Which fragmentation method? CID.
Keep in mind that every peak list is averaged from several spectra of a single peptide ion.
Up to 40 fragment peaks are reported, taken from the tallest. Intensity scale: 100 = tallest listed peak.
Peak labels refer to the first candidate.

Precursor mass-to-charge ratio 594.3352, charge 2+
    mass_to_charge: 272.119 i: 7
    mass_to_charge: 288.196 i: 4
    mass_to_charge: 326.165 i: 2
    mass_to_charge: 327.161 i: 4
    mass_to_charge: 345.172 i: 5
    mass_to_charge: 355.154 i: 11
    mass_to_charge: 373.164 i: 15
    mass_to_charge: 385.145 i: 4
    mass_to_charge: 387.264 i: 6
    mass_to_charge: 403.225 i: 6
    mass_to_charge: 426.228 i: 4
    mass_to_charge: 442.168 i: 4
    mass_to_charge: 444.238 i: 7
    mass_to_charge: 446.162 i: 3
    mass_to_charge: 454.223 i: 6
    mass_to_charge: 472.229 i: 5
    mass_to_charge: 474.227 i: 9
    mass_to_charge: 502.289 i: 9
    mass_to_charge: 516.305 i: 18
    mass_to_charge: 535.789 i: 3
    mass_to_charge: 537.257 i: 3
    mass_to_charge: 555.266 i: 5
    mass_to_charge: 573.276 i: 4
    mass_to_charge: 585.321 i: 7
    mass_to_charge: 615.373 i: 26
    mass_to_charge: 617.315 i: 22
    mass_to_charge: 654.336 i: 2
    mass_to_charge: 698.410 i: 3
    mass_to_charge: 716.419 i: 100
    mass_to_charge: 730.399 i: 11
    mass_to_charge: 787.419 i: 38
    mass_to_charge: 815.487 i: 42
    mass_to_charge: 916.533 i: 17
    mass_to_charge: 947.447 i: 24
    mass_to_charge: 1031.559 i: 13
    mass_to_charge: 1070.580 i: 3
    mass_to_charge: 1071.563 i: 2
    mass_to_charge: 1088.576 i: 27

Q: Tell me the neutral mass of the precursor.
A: 1186.656 Da, the result of (m/z minus 1.00728) times 2.

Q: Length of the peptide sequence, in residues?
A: 11 amino acid residues.

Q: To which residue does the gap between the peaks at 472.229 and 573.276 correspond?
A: Taking the difference yields 101.047, in agreement with threonine (T), residue mass 101.048.

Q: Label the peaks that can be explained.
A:
272.119  b3+
288.196  y2+
345.172  a4+
355.154  b4-H2O+
373.164  b4+
387.264  y3+
444.238  a5+
454.223  b5-H2O+
472.229  b5+
516.305  y4+
535.789  y10-H2O++
555.266  b6-H2O+
573.276  b6+
585.321  prec-H2O++
615.373  y5+
654.336  b7-H2O+
698.410  y6-H2O+
716.419  y6+
815.487  y7+
916.533  y8+
1031.559  y9+
1070.580  y10-H2O+
1071.563  y10-NH3+
1088.576  y10+

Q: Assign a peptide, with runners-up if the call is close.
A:
1) VGDTVTVEVLR (confidence 99%)

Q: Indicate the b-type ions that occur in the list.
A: b3, b4, b5 and b6.

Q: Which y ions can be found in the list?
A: y2, y3, y4, y5, y6, y7, y8, y9 and y10.

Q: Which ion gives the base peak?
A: Peak at m/z 716.419, assigned y6+: the last 6 residues (TVEVLR), charge 1+.

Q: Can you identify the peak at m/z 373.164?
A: The ion b4+ gives the peak at m/z 373.164; it corresponds to the first 4 residues (VGDT), charge 1+.